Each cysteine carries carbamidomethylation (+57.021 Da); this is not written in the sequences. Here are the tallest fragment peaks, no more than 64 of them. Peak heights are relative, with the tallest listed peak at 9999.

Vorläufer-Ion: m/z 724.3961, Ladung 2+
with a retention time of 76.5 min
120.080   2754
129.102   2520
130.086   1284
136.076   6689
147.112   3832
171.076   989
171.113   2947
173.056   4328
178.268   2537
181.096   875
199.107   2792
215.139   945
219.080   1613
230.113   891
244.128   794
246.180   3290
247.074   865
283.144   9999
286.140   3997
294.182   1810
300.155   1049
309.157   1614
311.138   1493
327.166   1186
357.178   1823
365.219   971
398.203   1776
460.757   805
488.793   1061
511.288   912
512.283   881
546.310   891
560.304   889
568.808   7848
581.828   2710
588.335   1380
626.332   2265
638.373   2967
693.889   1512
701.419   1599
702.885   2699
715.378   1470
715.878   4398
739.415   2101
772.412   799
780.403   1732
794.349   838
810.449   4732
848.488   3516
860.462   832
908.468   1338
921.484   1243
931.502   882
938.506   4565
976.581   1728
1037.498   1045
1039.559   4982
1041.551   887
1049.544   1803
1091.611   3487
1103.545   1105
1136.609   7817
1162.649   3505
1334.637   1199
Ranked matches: {"(carb)-EIADKFINEVVK": "90%"}
Modifications: carbamylation on the N-terminus; Monoisotopic mass: 1446.7718 Da; Mass error: +4.0 ppm; Share of listed intensity explained: 36%; Species: Mus musculus; Observed mass: 1446.778 Da
Peak assignments: 715.878 parent-NH3++; 173.056 b1; 286.140 b2; 147.112 y1; 848.488 y7; 1162.649 y10; 1091.611 y9; 246.180 y2; 638.373 y11++; 120.080 imm(F); 581.828 y10++; 129.102 y1-H2O; 357.178 b3; 976.581 y8; 701.419 y6; 588.335 y5; 130.086 y1-NH3; 1103.545 b9; 488.793 y8++; 300.155 int(IAD); 546.310 y9++; 860.462 b7

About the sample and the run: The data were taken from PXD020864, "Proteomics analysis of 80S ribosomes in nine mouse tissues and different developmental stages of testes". The sample analysed here came from Mus musculus. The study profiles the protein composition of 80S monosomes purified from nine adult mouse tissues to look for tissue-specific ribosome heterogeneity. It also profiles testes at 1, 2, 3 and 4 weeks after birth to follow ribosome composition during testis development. Sample conditions: material: kidney; time: adult; extract: 80S ribosome (monosome) proteins. The proteins had been digested by trypsin. MS/MS on Orbitrap Fusion Lumos, fragmentation by HCD.